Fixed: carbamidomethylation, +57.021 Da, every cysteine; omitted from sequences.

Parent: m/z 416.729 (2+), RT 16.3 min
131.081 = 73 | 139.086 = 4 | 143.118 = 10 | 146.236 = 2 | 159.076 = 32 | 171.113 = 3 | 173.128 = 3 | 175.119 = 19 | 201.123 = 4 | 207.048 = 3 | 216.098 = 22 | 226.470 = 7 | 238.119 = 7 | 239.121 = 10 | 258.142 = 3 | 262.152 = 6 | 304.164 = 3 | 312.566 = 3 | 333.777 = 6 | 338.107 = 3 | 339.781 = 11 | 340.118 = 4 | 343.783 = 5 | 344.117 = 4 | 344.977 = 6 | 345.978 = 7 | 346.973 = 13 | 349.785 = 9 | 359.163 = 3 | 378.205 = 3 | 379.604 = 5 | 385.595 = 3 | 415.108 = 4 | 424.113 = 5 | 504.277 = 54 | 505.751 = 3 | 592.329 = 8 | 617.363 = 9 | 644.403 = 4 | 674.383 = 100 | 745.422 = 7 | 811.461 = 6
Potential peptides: {"SAGLSLER": "99%"}
Formula: C34H61N11O13
Cleavages seen: 6 of 7
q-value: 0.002
Observed mass: 831.443 Da
Fragment annotation: y1 175.12 | y2 304.16 | y4 504.28 | y5 617.36 | y6 674.38 | y7 745.42 | b2 159.08 | b3 216.10 | a2 131.08 | internal-GL-CO 143.12 | internal-GL 171.11 | internal-LS-CO 173.13 | internal-LS 201.12

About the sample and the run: The study examines the function of DivIVA-domain proteins of Mycobacterium smegmatis, here the interaction partners of Msm5083 in lipid biogenesis. Anti-FLAG immunoprecipitates from a strain expressing 3XFLAG-tagged Msm5083 and from a control strain carrying the empty 3XFLAG vector, both grown 12 h, were compared in four biological replicates each. The sample: organism: Mycobacterium smegmatis; material: cell lysate immunoprecipitate; treatment: anti-FLAG pull-down; time: 12 h growth. Protein cleavage by trypsin. Acquisition details: instrument orbitrap, fragmentation HCD.